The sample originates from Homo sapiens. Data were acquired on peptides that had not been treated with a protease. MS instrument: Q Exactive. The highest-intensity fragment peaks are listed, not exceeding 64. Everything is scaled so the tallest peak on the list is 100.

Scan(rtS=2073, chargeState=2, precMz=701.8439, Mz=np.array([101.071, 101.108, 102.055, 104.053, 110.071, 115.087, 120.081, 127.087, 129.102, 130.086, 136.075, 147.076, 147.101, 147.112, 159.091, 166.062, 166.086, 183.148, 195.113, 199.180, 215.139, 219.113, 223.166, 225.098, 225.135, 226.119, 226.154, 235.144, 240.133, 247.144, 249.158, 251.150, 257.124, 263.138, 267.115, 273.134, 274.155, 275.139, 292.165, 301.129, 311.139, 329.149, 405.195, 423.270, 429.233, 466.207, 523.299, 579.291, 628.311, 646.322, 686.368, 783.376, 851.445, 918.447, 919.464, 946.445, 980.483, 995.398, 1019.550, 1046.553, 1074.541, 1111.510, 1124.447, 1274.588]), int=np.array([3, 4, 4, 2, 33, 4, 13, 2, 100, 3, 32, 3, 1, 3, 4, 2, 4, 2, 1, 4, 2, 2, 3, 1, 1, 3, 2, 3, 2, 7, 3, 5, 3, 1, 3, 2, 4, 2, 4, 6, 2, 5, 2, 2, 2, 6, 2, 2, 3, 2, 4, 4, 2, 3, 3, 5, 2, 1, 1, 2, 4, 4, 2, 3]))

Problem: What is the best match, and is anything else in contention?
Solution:
1) KYMEGSKLHYF - 0.99

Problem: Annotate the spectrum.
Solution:
a1 101.108
immonium E 102.055
immonium M 104.053
immonium H 110.071
immonium F 120.081
immonium Y 136.075
y1 166.086
b2-H2O 274.155
b2-NH3 275.139
b2 292.165
y2-H2O 311.139
y2 329.149
b3-H2O 405.195
y3 466.207
y4 579.291
y7 851.445
b8-H2O 919.464
y8 980.483
b9 1074.541
y10 1274.588

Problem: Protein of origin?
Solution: Glucosaminyl-phosphatidylinositol-acyltransferase PIGW (PIGW, Q7Z7B1), residues 189 to 199.

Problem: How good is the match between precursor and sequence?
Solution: The calculated m/z is 701.8448, so the error is -1.3 ppm.

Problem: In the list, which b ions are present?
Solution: b2 and b9.

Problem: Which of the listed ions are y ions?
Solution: y1, y2, y3, y4, y7, y8 and y10.